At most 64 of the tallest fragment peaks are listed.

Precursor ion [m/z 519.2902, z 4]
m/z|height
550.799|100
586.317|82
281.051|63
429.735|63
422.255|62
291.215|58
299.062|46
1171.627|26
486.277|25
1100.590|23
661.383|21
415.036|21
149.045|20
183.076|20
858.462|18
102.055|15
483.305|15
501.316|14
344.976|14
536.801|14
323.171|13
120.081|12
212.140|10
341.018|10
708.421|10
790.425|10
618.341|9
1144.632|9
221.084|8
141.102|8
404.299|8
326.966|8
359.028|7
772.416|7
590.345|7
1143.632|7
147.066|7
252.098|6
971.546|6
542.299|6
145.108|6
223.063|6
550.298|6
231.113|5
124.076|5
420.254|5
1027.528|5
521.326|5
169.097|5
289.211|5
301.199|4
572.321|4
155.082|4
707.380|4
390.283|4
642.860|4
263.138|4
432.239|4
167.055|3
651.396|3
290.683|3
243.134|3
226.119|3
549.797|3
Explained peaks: 291.22 y1 +K[+144.1021]; 422.26 y2 +M; 521.33 y3 +V; 590.35 y4 +S[-18.0106]; 661.38 y5 +A; 790.43 y6 +E; 858.46 b6; 429.74 b6++; 971.55 b7 +I; 486.28 b7++; 1100.59 b8 +E; 550.80 b8++; 1171.63 b9 +A; 586.32 b9++; 642.86 b10++ +I; 707.38 b11++ +E; 772.42 y6-H2O; 1143.63 a9; 141.10 internal S[-18.0106]V-CO; 169.10 internal S[-18.0106]V; 243.13 internal IE; 102.06 imm E; 145.11 intact tag; 1144.63 a9 isotope
Sequence: [+144.1021]-TIRPMDIEAIEAS[-18.0106]VMK[+144.1021]
Est. probability: 0.90
Modified residues: an iTRAQ 4-plex tag on the N-terminus, dehydration on S13 and an iTRAQ 4-plex tag on K16 | Error: +5.3 ppm | Cleavages seen: 10 of 15 | Order not shown by the fragments: T1-D6

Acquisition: The biological material was derived from Mus musculus. Experimental condition: material: sperm; itraq mix: Cmtm4 knockout and wild type. The protease here was trypsin. Instrument for these spectra: Q Exactive.